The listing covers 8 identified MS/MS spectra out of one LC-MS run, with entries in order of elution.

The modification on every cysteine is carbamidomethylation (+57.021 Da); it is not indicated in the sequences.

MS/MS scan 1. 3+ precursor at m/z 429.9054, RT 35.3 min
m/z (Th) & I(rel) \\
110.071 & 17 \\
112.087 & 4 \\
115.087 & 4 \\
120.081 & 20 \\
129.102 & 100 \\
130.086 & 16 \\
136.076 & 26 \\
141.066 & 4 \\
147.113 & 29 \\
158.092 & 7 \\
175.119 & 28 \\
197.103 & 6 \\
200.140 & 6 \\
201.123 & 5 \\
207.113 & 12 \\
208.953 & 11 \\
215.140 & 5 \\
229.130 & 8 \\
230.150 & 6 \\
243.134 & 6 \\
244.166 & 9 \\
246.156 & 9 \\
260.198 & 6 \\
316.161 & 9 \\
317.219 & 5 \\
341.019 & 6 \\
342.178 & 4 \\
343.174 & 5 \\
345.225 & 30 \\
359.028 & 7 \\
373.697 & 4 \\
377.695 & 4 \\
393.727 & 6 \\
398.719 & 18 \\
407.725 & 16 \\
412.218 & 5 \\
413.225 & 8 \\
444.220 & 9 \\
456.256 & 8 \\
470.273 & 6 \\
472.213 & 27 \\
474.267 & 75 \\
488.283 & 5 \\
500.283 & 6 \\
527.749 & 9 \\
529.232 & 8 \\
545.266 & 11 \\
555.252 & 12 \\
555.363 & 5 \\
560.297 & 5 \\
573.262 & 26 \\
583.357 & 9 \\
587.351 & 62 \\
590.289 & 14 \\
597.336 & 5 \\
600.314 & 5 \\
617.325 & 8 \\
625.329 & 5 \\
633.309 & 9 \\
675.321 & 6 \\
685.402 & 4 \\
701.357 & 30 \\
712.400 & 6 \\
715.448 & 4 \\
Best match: GREETKLEVAR (99%)
Peaks accounted for: y(1) (175.12), y(2) (246.16), y(3) (345.23), y(4) (474.27), y(5) (587.35), y(6) (715.45), b(3) (343.17), b(4) (472.21), b(5) (573.26), b(6) (701.36), b(7) 2+ (407.73), y(1)-NH3 (158.09), y(2)-NH3 (229.13), y(4)-H2O (456.26), b(2)-NH3 (197.10), b(5)-H2O (555.25), b(6)-H2O 2+ (342.18), b(7)-H2O 2+ (398.72), a(4) (444.22), a(5) (545.27), int(LE-CO) (215.14), int(TK) (230.15), int(LE) (243.13), R-NH3 immonium (112.09)

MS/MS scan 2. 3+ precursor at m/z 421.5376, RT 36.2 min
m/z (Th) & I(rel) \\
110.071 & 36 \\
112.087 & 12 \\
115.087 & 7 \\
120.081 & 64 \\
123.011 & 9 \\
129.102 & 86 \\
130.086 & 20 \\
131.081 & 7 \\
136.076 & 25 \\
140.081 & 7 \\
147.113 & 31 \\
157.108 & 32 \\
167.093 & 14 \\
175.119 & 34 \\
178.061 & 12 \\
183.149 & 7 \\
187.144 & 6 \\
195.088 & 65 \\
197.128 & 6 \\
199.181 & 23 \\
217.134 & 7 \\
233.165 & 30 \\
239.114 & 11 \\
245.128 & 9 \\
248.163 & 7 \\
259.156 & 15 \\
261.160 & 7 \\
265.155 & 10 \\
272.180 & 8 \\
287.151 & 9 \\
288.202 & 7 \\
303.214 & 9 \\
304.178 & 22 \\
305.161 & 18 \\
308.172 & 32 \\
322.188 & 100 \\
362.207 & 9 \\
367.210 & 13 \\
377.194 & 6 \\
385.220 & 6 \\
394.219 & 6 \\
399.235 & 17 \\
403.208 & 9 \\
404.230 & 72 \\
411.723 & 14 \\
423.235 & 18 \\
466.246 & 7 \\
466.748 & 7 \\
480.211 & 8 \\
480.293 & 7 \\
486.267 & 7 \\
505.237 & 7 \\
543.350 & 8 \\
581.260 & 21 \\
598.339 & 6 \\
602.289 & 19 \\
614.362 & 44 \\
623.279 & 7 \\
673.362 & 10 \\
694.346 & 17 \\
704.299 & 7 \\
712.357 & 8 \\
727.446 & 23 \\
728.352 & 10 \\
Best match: KVCCLPESNR (90%)
Peaks accounted for: y(1) (175.12), y(4) (505.24), y(5) (602.29), y(1)-H2O (157.11), R-NH3 immonium (112.09)

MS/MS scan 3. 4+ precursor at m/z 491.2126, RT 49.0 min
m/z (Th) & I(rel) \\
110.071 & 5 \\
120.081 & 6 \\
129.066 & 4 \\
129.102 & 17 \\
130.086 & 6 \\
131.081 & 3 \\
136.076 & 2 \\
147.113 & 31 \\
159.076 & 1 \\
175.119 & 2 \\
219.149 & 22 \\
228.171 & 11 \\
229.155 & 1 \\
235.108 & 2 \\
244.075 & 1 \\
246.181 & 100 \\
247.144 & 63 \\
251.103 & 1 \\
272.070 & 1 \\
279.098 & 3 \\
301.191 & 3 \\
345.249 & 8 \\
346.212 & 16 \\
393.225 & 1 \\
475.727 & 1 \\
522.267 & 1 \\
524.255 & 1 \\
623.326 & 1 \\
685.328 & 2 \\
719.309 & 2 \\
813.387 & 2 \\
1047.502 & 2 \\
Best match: ECEMEHVPHQYEFAR (90%)
Peaks accounted for: y(1) (175.12), y(3) (393.23), y(4) (522.27), y(5) (685.33), y(6) (813.39), y(7) 2+ (475.73), y(8) (1047.50), y(8) 2+ (524.26), b(2)-H2O (272.07), H immonium (110.07), F immonium (120.08), Y immonium (136.08)

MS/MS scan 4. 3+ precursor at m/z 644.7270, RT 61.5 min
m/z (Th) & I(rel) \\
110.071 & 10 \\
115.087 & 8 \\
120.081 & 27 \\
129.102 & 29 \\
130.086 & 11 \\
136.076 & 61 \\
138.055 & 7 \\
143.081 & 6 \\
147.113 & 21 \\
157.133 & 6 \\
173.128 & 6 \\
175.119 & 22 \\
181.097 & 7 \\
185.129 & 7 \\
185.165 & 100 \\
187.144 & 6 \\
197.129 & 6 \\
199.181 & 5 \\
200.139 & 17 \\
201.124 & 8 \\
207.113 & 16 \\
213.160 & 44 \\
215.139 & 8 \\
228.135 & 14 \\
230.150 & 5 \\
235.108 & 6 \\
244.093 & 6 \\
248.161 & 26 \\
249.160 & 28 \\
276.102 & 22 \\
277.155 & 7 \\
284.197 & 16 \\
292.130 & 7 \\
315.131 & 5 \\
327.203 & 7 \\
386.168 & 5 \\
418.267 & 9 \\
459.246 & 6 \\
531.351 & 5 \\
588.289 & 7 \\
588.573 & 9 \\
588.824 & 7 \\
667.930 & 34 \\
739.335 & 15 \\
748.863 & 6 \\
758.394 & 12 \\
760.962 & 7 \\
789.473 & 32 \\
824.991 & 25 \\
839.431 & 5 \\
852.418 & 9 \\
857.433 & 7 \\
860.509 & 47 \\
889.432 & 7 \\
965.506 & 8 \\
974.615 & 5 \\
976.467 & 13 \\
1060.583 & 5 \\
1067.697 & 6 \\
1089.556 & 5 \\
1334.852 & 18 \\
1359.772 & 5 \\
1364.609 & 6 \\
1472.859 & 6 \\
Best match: VIAAGGEPAVARPVLLGITK (99%)
Peaks accounted for: y(1) (147.11), y(2) (248.16), y(4) (418.27), y(5) (531.35), y(10) (1067.70), y(13) (1334.85), y(13) 2+ (667.93), y(15) 2+ (760.96), y(16) 2+ (789.47), y(17) 2+ (824.99), y(18) 2+ (860.51), b(2) (213.16), b(3) (284.20), y(1)-H2O (129.10), y(1)-NH3 (130.09), y(2)-H2O (230.15), y(4)-NH3 2+ (201.12), a(2) (185.17), int(AA-CO) (115.09), int(AA) (143.08), int(IA-CO) (157.13), int(IA) (185.13), int(IT-CO) (187.14), int(PV) (197.13), int(IT) (215.14), int(GGE) (244.09), int(AGGE) (315.13)

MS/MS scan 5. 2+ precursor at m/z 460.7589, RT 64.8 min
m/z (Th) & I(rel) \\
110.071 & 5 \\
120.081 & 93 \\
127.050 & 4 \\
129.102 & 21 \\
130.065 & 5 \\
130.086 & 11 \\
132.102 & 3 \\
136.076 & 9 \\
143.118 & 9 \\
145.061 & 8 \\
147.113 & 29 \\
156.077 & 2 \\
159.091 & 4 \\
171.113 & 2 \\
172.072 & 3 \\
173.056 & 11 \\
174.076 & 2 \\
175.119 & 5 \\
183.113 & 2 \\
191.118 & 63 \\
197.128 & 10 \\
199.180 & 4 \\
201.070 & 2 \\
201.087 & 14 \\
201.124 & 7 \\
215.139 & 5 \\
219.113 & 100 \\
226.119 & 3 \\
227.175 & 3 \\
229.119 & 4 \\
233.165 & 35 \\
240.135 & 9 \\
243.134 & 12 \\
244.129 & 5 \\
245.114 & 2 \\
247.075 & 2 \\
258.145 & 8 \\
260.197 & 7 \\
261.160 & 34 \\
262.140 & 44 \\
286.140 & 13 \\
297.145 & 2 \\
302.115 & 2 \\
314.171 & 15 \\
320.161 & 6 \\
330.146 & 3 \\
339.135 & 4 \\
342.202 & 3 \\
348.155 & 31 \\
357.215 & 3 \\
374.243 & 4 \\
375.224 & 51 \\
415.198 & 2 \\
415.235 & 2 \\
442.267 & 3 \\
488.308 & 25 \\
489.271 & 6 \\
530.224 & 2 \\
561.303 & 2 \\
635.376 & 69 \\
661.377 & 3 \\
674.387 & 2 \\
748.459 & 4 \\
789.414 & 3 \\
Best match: DGIFILDK (99%)
Peaks accounted for: y(1) (147.11), y(2) (262.14), y(3) (375.22), y(4) (488.31), y(5) (635.38), y(6) (748.46), b(2) (173.06), b(3) (286.14), y(1)-H2O (129.10), y(1)-NH3 (130.09), y(2)-H2O (244.13), y(2)-NH3 (245.11), y(3)-H2O (357.22), b(4)-H2O (415.20), a(2) (145.06), a(3) (258.15), int(GI-CO) (143.12), int(GI) (171.11), int(IL-CO) (199.18), int(LD-CO) (201.12), int(IL) (227.18), int(LD) (229.12), int(IF-CO) (233.17), int(IF) (261.16), int(ILD) (342.20), int(IFI) (374.24), int(FILD) (489.27), F immonium (120.08)

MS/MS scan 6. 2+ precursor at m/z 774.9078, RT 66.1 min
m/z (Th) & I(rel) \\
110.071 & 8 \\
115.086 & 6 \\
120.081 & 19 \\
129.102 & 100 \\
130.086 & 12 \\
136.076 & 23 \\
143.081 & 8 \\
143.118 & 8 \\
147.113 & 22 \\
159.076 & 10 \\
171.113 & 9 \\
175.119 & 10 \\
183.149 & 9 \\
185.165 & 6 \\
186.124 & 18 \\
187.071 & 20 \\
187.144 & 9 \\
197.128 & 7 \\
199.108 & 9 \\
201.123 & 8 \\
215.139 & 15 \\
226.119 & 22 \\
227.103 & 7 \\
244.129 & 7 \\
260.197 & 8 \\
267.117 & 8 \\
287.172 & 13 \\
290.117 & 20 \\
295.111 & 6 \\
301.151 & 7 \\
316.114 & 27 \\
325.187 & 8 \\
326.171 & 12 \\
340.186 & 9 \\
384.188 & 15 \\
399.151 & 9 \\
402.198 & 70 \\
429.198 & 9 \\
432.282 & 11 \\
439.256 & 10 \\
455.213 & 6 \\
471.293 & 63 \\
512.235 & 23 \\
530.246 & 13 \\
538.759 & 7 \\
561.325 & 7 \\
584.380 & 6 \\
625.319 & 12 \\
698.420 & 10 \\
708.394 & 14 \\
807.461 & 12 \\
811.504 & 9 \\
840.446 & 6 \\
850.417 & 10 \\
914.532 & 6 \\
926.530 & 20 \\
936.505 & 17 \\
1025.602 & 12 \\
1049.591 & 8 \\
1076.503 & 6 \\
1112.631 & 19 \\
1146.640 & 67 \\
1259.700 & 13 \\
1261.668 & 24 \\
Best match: AAM[+15.9949]FSVDINLPQVK (99%)
Peaks accounted for: y(1) (147.11), y(4) (471.29), y(5) (584.38), y(6) (698.42), y(7) (811.50), y(8) (926.53), y(9) (1025.60), y(10) (1112.63), y(11) (1259.70), b(2) (143.08), b(3) (290.12), y(1)-H2O (129.10), y(1)-NH3 (130.09), b(3)-CH4SO (226.12), a(2) (115.09), int(NLP) (325.19), F immonium (120.08)

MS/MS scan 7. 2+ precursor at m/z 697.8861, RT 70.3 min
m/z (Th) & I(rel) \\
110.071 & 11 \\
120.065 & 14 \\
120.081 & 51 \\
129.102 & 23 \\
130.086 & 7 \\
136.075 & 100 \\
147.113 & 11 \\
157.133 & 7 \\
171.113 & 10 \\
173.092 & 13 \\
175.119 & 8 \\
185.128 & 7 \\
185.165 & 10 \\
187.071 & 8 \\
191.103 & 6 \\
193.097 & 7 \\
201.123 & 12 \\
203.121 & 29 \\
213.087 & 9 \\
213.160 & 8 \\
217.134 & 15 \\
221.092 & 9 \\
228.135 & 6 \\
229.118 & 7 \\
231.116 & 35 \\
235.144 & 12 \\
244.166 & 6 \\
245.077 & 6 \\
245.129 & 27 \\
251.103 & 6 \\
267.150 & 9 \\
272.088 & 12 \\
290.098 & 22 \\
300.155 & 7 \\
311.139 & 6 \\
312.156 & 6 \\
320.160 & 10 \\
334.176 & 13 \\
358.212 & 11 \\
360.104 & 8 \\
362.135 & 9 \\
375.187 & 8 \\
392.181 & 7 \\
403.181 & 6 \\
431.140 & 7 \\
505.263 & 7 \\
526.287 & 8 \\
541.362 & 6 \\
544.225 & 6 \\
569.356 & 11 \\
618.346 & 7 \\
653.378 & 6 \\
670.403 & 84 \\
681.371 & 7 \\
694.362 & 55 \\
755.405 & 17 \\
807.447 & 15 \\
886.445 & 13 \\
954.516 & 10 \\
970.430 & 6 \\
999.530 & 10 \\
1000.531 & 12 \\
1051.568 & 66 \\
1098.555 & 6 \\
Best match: MVIPFLPNNPPR (99%)
Peaks accounted for: y(1) (175.12), y(6) (694.36), y(7) (807.45), y(8) (954.52), y(9) (1051.57), y(9) 2+ (526.29), b(2) (231.12), a(2) (203.12), int(IPF) (358.21), F immonium (120.08)
Probably co-isolated: IGYVLADEDIIMHLEQTK, 3+, precursor 696.69. Ions: y(1) (147.11), b(2) (171.11), b(3) (334.18), y(4) (505.26), y(5) (618.35), y(6) (755.41), y(7) (886.45), y(8) (999.53)

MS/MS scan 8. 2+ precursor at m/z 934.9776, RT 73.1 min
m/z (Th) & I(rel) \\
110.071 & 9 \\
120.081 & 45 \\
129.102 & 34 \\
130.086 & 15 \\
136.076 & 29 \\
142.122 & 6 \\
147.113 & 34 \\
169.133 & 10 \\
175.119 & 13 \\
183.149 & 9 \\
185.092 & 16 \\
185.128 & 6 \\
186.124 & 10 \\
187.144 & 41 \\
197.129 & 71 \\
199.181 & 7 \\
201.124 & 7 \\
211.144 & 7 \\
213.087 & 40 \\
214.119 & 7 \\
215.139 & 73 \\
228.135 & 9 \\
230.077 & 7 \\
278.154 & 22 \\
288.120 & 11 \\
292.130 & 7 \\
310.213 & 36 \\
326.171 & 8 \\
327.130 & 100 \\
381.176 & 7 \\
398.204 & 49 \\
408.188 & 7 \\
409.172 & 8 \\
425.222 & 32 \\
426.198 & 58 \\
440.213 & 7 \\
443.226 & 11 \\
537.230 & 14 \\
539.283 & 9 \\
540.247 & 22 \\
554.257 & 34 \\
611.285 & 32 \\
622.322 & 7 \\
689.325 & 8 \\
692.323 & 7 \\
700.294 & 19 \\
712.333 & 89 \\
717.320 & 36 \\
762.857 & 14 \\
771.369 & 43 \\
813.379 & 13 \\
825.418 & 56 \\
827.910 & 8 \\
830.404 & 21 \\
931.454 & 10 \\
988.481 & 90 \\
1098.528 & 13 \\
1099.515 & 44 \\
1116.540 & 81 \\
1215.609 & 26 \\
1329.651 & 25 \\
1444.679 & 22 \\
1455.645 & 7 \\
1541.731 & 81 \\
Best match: LTIPDNVQYITADFMK (99%)
Peaks accounted for: y(1) (147.11), y(2) (278.15), y(3) (425.22), y(4) (540.25), y(5) (611.29), y(6) (712.33), y(7) (825.42), y(8) (988.48), y(9) (1116.54), y(10) (1215.61), y(11) (1329.65), y(12) (1444.68), y(13) (1541.73), y(13) 2+ (771.37), y(14) 2+ (827.91), b(2) (215.14), y(1)-H2O (129.10), y(1)-NH3 (130.09), y(9)-H2O (1098.53), y(9)-NH3 (1099.52), y(13)-NH3 2+ (762.86), b(2)-H2O (197.13), b(3)-H2O (310.21), a(2) (187.14), int(IP-CO) (183.15), int(PD-CO) (185.09), int(NV-CO) (186.12), int(IP) (211.14), int(PD) (213.09), int(NV) (214.12), int(VQ) (228.14), int(DN) (230.08), int(TAD) (288.12), int(QY) (292.13), int(IPD) (326.17), int(PDN) (327.13), int(PDNV) (426.20), int(IPDN) (440.21), int(PDNVQ) (554.26), int(PDNVQY) (717.32), F immonium (120.08), Y immonium (136.08)

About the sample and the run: The digest was prepared with trypsin. The peptide ions were fragmented by HCD; the mass spectrometer was Orbitrap Exploris 480.